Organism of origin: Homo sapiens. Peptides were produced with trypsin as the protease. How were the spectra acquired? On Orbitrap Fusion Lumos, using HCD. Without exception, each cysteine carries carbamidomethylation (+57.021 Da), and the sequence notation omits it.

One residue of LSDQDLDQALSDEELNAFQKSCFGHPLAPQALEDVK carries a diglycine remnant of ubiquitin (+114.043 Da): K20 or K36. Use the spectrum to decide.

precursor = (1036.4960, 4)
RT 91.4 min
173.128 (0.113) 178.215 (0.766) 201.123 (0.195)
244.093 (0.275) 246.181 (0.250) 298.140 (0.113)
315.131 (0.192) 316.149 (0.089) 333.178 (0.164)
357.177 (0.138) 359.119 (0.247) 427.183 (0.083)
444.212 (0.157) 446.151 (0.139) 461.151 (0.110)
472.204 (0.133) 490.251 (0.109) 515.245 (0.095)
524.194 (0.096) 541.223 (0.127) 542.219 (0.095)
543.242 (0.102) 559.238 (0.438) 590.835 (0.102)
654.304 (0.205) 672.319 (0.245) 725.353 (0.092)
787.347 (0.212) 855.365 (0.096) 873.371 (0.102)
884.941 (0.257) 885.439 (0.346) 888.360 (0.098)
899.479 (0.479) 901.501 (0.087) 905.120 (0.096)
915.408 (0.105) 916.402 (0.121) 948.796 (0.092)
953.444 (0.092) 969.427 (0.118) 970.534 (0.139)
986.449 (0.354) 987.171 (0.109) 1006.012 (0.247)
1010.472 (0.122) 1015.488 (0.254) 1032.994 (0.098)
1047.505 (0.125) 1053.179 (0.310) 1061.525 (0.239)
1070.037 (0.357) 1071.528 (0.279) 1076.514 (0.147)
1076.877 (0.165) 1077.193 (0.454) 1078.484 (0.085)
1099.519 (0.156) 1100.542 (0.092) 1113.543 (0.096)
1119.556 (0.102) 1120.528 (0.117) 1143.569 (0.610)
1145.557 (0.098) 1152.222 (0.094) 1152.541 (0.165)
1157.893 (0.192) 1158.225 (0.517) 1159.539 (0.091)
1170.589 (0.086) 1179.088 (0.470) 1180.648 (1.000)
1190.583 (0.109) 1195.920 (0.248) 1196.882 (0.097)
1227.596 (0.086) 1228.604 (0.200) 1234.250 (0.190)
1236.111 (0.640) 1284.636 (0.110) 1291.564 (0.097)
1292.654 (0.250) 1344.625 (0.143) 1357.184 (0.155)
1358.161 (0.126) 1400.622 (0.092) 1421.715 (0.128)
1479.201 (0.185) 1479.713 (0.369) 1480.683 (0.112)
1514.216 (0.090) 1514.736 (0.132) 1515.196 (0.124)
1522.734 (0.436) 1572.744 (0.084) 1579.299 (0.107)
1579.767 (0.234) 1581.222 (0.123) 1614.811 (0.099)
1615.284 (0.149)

With the modification at K20, the peptide reads LSDQDLDQALSDEELNAFQK[+114.0429]SCFGHPLAPQALEDVK. y16++ at 884.941, y8 at 899.479 and y11 at 1180.648 will fit K20 but will not fit K36.

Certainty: 99%
Annotation:
- y11, 1180.648
- y21++, 1236.111
- y19++, 1143.569
- y30+++ iso1, 1158.225
- y8, 899.479
- y20++, 1179.088
- b5, 559.238
- y26++, 1522.734
- y25++ iso1, 1479.713
- y18++, 1070.037
- b9, 986.449
- y16++ iso1, 885.439
- y27+++, 1053.179
- a10, 1071.528
- int. DQ, 244.093
- y16++, 884.941
- y26+++, 1015.488
- y2, 246.181
- y22++, 1292.654
- y17++, 1006.012
- int. DQD, 359.119
- b6, 672.319
- y18-NH3++, 1061.525
- b7, 787.347
- b6-H2O, 654.304
- b2, 201.123
- y30+++, 1157.893
- int. DQA, 315.131
- y25++, 1479.201
- y28+++, 1076.877
- b4, 444.212
- b10, 1099.519
- y23++, 1357.184
- int. SDQD, 446.151
- y9, 970.534
- int. QDL, 357.177
- int. DQDL, 472.204
- y24++, 1421.715
- b5-H2O, 541.223
- b9-NH3, 969.427
- a2, 173.128
- b3-H2O, 298.140
- int. SDEE, 461.151
- y4, 490.251
- b8, 915.408
- y29+++, 1119.556
- y11++, 590.835
- y28++, 1614.811
- y23+++, 905.120
- b5-NH3, 542.219
- y26-NH3++, 1514.216
- b3, 316.149
- y21-NH3++, 1227.596
- y20-NH3++, 1170.589
- b4-NH3, 427.183